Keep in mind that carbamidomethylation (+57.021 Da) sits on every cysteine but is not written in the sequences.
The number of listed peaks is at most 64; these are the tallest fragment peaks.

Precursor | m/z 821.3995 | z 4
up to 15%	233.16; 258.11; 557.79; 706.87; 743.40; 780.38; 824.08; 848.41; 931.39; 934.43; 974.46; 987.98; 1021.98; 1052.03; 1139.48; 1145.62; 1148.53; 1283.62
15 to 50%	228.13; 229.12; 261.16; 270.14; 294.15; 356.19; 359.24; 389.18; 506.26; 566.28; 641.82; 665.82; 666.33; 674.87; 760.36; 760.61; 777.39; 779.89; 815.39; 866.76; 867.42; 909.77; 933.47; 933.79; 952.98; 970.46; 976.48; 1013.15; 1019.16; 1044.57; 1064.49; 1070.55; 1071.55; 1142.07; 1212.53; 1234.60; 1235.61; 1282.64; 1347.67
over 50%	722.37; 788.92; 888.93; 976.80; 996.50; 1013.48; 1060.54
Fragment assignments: 359.24 -> y3 +ALR, 557.79 -> y10^2, 665.82 -> y12^2 +SE, 722.37 -> y13^2 +L, 779.89 -> y14^2 +D, 815.39 -> y15^2 +A, 888.93 -> y16^2 +F, 952.98 -> y17^2 +K, 996.50 -> y18^2 +S, 1060.54 -> y19^2 +K, 1142.07 -> y20^2 +Y, 866.76 -> y22^3 +EW, 909.77 -> y23^3 +E, 933.47 -> y24^3 +A, 976.48 -> y25^3 +E, 1019.16 -> y26^3 +Q, 228.13 -> b2 +NL, 356.19 -> b3 +Q, 987.98 -> y18-17^2, 1052.03 -> y19-17^2, 666.33 -> y12^2 13C
Plausible peptides:
  NLQEAEEWYKSKFADLSEAANRNNDALR, very high, 99%
PTMs: none
Calculated mass: 3281.5701 Da
Matched intensity: 41%
Bonds covered: 16 of 27
From protein: Vimentin (VIM, P08670)
Protein positions: 283-310
Measured neutral mass: 3281.569 Da

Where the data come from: The sample material stems from Homo sapiens. enzyme=trypsin. The technique used to fragment the peptides was HCD.